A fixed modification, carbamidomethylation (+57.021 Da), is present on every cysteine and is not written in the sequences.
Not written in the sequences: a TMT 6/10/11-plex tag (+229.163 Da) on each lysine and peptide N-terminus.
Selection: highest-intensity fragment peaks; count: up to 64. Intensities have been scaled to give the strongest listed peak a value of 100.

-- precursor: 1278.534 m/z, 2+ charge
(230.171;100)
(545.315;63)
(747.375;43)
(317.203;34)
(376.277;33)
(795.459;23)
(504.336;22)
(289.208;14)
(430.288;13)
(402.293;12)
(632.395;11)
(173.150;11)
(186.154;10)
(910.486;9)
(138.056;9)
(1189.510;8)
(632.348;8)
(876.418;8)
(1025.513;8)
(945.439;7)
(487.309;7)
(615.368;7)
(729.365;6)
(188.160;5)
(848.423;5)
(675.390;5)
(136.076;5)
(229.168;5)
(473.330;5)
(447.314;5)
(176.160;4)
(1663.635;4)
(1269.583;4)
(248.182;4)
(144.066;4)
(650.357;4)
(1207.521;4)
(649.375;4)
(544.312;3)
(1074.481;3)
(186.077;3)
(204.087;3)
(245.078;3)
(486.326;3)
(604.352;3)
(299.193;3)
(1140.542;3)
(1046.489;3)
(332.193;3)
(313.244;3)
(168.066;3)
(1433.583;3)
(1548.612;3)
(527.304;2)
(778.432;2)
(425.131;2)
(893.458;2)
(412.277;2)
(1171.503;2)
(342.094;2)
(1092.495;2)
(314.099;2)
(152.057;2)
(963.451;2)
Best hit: SLDSDES(+79.97)EDEDDDYQQK
Reliability: firm
Molecular formula: C95[13C]8H157N22[15N]2O49P | Monoisotopic mass: 2555.0478 Da | Explained intensity: 81% | Cleavages seen: 14 of 16 | From protein: 28 kDa heat- and acid-stable phosphoprotein (Pdap1, Q3UHX2) | Organism: Mus musculus | Neutral mass: 2555.053 Da
Fragment matches: 136.076 imm Y, 230.171 intact tag, 245.078 int. DE, 289.208 a1+, 317.203 b1+, 376.277 y1+, 402.293 a2+, 412.277 b2-H2O+, 430.288 b2+, 486.326 y2-H2O+, 487.309 y2-NH3+, 504.336 y2+, 527.304 b3-H2O+, 545.315 b3+, 604.352 a4+, 615.368 y3-NH3+, 632.348 b4+, 632.395 y3+, 729.365 b5-H2O+, 747.375 b5+, 778.432 y4-NH3+, 795.459 y4+, 848.423 a6+, 876.418 b6+, 893.458 y5-NH3+, 910.486 y5+, 945.439 b7-H3PO4+, 1025.513 y6+, 1074.481 b8-H3PO4+, 1140.542 y7+, 1189.510 b9-H3PO4+, 1269.583 y8+, 1433.583 b11-H3PO4+, 1548.612 b12-H3PO4+, 1663.635 b13-H3PO4+

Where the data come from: The sample under study is from Mus musculus. Sample conditions: strain: C57BL/6J; material: pancreatic islets.